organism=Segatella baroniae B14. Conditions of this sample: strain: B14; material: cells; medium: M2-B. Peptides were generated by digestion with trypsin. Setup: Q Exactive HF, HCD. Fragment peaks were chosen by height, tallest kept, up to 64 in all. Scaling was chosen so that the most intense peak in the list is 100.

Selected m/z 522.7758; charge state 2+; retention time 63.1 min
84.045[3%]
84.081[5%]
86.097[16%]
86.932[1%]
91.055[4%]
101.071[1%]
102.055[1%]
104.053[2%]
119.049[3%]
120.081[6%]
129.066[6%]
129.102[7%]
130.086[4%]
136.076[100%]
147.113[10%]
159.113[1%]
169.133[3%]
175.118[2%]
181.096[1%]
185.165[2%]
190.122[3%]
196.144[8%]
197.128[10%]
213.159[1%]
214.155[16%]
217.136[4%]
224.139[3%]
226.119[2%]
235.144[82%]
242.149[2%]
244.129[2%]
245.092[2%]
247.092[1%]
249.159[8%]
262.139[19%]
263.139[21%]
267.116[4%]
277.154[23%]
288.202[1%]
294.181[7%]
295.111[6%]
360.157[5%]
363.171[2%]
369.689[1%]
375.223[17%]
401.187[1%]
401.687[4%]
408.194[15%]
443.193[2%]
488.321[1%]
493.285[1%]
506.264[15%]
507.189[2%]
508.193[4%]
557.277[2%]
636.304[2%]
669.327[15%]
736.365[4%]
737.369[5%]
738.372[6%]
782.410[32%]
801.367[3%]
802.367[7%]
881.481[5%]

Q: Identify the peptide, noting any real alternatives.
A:
#1 YVLYMIDK, 99%

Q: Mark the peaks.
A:
* 84.081 = immonium K-NH3
* 86.097 = immonium L/I
* 104.053 = immonium M
* 129.102 = y(1)-H2O+
* 130.086 = y(1)-NH3+
* 136.076 = immonium Y
* 147.113 = y(1)+
* 185.165 = int. VL-CO
* 213.159 = int. VL
* 235.144 = a(2)+
* 244.129 = y(2)-H2O+
* 249.159 = int. LY-CO
* 262.139 = y(2)+
* 263.139 = b(2)+
* 267.116 = int. YM-CO
* 277.154 = int. LY
* 295.111 = int. YM
* 360.157 = int. MID
* 375.223 = y(3)+
* 408.194 = int. LYM
* 506.264 = y(4)+
* 669.327 = y(5)+
* 782.410 = y(6)+
* 881.481 = y(7)+

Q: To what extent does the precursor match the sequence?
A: Using the theoretical m/z of 522.7754, one obtains an error of +0.9 ppm.

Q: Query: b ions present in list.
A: b2.

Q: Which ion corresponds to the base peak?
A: That's immonium Y at m/z 136.076, in other words the immonium ion of tyrosine.

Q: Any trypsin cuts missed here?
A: No site was missed.